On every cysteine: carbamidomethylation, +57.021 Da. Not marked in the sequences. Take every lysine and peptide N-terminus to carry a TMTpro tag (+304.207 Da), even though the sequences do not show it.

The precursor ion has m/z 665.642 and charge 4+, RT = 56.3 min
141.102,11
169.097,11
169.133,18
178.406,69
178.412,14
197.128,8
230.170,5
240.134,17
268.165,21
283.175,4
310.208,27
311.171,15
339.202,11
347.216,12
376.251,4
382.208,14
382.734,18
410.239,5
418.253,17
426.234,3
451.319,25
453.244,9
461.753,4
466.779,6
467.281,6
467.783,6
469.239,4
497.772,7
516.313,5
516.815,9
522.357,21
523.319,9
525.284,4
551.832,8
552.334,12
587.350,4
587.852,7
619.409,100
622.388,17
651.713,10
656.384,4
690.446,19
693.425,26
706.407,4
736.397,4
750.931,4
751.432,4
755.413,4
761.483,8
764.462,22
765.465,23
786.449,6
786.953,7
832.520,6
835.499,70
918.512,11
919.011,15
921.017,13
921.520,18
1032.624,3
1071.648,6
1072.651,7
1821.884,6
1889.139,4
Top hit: AFVAAAPVAAATTAAPAAAAAPAK, firm, 99%
Bonds covered: 13 of 23; Protein match: Large ribosomal subunit protein uL10 (RPLP0, P05388); Residues: 274-297; Measured neutral mass: 2658.539 Da; Peptide ends: one end was not made by the enzyme; Stretches of unproven order: P7-A15, P16-A18
Peaks accounted for:
141.102,11 int AP-CO
169.097,11 int AP
169.133,18 int PV-CO
178.406,69 n/a
178.412,14 n/a
197.128,8 int PV
230.170,5 n/a
240.134,17 int AAP
268.165,21 int APV
283.175,4 n/a
310.208,27 y3++
311.171,15 int AAAP
339.202,11 int AAPV
347.216,12 n/a
376.251,4 b1+
382.208,14 int PAAAA
382.734,18 n/a
410.239,5 int PVAAA
418.253,17 n/a
426.234,3 n/a
451.319,25 y1+
453.244,9 int PAAAAA
461.753,4 n/a
466.779,6 n/a
467.281,6 n/a
467.783,6 n/a
469.239,4 n/a
497.772,7 n/a
516.313,5 n/a
516.815,9 n/a
522.357,21 y2+
523.319,9 b2+
525.284,4 n/a
551.832,8 n/a
552.334,12 n/a
587.350,4 n/a
587.852,7 n/a
619.409,100 y3+
622.388,17 b3+
651.713,10 n/a
656.384,4 n/a
690.446,19 y4+
693.425,26 b4+
706.407,4 n/a
736.397,4 n/a
750.931,4 n/a
751.432,4 n/a
755.413,4 n/a
761.483,8 y5+
764.462,22 b5+
765.465,23 n/a
786.449,6 n/a
786.953,7 n/a
832.520,6 y6+
835.499,70 b6+
918.512,11 n/a
919.011,15 n/a
921.017,13 n/a
921.520,18 n/a
1032.624,3 n/a
1071.648,6 y9+
1072.651,7 y9+ 13C
1821.884,6 n/a
1889.139,4 n/a

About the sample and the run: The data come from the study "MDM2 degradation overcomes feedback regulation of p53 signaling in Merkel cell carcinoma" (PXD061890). The sample analysed here came from Homo sapiens. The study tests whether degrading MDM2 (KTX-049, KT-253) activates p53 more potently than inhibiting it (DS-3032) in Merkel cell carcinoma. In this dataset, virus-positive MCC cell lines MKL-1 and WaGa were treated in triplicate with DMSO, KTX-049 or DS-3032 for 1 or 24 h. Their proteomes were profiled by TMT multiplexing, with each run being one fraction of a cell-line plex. The sample was digested using trypsin. Tandem mass spectra were obtained on Orbitrap Fusion Lumos by means of HCD fragmentation.